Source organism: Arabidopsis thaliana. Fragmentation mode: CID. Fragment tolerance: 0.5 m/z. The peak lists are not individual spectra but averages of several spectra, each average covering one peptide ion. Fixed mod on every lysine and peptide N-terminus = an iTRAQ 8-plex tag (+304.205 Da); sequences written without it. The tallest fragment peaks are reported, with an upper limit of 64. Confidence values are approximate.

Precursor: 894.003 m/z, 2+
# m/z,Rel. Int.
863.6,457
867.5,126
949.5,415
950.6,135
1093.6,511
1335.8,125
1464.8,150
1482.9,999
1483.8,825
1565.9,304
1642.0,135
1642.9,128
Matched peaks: 949.5 is y6 | 1093.6 is b7-H2O | 950.6 is y6 isotope
Proposed peptide: TMISTSWGAPK - tentative, 60%